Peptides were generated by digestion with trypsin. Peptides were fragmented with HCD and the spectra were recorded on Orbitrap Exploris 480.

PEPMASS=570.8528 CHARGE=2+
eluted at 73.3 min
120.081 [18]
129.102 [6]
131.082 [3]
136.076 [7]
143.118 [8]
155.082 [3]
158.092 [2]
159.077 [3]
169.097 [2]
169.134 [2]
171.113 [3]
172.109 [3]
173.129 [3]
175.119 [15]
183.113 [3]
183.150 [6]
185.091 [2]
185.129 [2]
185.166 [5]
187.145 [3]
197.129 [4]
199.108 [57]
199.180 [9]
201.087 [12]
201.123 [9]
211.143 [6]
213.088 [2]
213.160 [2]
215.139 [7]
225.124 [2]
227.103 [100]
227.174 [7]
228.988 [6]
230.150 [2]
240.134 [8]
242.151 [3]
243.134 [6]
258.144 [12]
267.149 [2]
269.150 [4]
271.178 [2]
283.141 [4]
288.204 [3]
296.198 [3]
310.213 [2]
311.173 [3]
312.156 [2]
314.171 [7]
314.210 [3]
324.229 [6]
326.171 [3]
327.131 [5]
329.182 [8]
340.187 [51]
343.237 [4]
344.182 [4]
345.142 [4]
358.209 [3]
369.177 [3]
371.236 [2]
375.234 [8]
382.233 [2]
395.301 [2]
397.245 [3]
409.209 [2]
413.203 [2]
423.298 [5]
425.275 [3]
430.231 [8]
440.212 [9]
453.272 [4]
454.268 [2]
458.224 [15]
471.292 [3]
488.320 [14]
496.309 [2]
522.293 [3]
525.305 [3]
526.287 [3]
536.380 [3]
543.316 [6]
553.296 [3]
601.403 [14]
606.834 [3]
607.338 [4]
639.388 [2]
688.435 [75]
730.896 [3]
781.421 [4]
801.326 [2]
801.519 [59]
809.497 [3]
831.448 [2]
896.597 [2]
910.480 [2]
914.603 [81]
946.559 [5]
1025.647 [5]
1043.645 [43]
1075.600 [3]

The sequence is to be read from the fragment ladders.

Precursor (2+) at m/z 570.8528: neutral mass 1139.691 Da.

y ions, from the C-terminus, starting at water plus a proton (19.018):
y1 175.119: +156.101 = R
y2 288.204: +113.085 = L/I
y3 375.234: +87.030 = S
y4 488.320: +113.086 = L/I
y5 601.403: +113.083 = L/I
y6 688.435: +87.032 = S
y7 801.519: +113.084 = L/I
y8 914.603: +113.084 = L/I
y9 1043.645: +129.042 = E
Interval from the last y ion to the full peptide (MH+): 97.05 = P

With a proton (1.007) as the starting point, the b ladder from the N-terminus reads:
b2 227.103: +226.096 = maybe E + P; order not shown
b3 340.187: +113.084 = L/I
b4 453.272: +113.085 = L/I

We match the spectrum to PELLSLLSLR, calculated mass 1139.691 Da. The mass differences alone cannot distinguish L from I.

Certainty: 0.99
Peak annotations: 158.092 [y1-17], 173.129 [internal LS-28], 175.119 [y1], 183.113 [internal LS-18], 199.108 [a2], 199.180 [internal LL-28], 201.123 [internal LS], 215.139 [internal EL-28], 225.124 [internal EL-18], 227.103 [b2], 227.174 [internal LL], 243.134 [internal EL], 271.178 [y2-17], 288.204 [y2], 296.198 [internal LLS-18], 314.210 [internal LLS], 340.187 [b3], 358.209 [y3-17], 375.234 [y3], 425.275 [a4], 453.272 [b4], 471.292 [y4-17], 488.320 [y4], 522.293 [b5-18], 601.403 [y5], 688.435 [y6], 801.519 [y7], 896.597 [y8-18], 914.603 [y8], 1043.645 [y9]